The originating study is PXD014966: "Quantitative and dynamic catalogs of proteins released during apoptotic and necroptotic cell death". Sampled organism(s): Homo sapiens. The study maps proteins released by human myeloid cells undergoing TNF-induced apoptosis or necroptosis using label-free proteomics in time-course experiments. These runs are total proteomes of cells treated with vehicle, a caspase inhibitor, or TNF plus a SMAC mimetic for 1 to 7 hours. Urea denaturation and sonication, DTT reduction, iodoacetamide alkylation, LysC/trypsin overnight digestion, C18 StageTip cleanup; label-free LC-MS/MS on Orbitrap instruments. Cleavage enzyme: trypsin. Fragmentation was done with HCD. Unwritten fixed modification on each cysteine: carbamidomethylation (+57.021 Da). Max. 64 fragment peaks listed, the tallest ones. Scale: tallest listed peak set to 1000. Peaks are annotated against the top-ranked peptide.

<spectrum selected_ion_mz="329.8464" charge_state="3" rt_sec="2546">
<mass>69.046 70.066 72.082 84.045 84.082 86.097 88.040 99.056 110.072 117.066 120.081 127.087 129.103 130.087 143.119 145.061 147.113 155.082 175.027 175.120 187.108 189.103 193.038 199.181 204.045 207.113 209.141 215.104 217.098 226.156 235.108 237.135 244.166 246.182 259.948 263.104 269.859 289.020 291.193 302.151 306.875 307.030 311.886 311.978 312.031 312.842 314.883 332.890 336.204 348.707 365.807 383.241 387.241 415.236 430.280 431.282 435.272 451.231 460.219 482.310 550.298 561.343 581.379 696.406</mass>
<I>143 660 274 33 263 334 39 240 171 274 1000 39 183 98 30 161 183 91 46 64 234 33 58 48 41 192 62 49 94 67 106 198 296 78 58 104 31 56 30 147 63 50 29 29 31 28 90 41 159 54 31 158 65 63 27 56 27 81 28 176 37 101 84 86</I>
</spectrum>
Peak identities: y1 147.113, y2 246.182, y3 383.241, y4 482.310, y5 581.379, y5^2 291.193, y6 696.406, y6^2 348.707, b2 145.061, y1-H2O 129.103, y1-NH3 130.087, a2 117.066, internal VVH 336.204, internal VVHV 435.272, internal DVVH 451.231, imm. V 72.082, imm. K-NH3 84.082, imm. D 88.040, imm. H 110.072, imm. F 120.081
ID: GSFDVVHVK (confidence 0.99)
Modified residues: none | Share of listed intensity explained: 45% | Backbone bonds with an ion: 7 of 8 | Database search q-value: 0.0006 | Neutral mass: 986.517 Da | Cleavage: one end was not made by the enzyme